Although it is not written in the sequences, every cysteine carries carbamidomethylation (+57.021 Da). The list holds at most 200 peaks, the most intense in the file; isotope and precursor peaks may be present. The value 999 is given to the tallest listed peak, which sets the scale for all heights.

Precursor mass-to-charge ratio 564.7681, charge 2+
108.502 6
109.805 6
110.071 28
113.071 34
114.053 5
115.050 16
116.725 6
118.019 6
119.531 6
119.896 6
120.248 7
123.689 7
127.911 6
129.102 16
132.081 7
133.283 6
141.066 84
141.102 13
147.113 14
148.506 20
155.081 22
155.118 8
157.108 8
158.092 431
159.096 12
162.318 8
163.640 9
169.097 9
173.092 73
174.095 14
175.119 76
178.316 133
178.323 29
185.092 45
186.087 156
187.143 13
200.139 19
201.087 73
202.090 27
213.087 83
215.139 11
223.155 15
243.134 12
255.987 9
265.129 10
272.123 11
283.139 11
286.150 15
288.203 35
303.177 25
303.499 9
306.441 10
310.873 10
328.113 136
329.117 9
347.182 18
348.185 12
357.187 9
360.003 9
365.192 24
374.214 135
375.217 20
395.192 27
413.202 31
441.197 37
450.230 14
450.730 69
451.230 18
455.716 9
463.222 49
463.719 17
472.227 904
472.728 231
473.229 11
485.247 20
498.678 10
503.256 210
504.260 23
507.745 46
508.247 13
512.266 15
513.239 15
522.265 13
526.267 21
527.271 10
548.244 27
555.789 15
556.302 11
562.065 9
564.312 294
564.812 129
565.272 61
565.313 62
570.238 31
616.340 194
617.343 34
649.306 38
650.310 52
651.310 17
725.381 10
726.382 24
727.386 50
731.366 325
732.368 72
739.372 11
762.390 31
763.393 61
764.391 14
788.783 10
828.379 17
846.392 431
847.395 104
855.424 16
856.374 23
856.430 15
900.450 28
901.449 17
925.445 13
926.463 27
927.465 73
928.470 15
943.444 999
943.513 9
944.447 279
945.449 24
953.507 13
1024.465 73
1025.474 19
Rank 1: NAPDDLEAQR, 0.75; alternatively NAPDDIEAQR, 0.25
Peak annotations for the leading candidate:
141.102: int(AP-CO)
157.108: y1-H2O
158.092: a2
159.096: a2 M+1
169.097: int(AP)
173.092: int(EA-CO)
174.095: int(EA-CO) M+1
175.119: y1
185.092: int(PD-CO)
186.087: b2
201.087: int(EA)
202.090: int(EA) M+1
213.087: int(PD)
215.139: int(LE-CO)
243.134: int(LE)
265.129: b3-H2O
283.139: b3
286.150: y2-NH3
303.177: y2
328.113: int(PDD)
329.117: int(PDD) M+1
357.187: y3-NH3
374.214: y3
375.217: y3 M+1
441.197: int(PDDL)
463.222: y8-H2O(2+)
463.719: y8-H2O(2+) M+1
472.227: y8(2+)
472.728: y8(2+) M+1
473.229: y8(2+) M+2
485.247: y4-H2O
503.256: y4
504.260: y4 M+1
507.745: y9(2+)
508.247: y9(2+) M+1
570.238: int(PDDLE)
616.340: y5
617.343: y5 M+1
731.366: y6
732.368: y6 M+1
828.379: y7-H2O
846.392: y7
847.395: y7 M+1
943.444: y8
944.447: y8 M+1
945.449: y8 M+2

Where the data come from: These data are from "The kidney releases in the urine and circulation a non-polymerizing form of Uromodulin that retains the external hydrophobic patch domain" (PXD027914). Sample conditions: organism: Homo sapiens; method: Orbitrap Fusion Lumos, trypsin digest, EThcD. Peptides were generated by digestion with trypsin. Note that fragmentation was by HCD.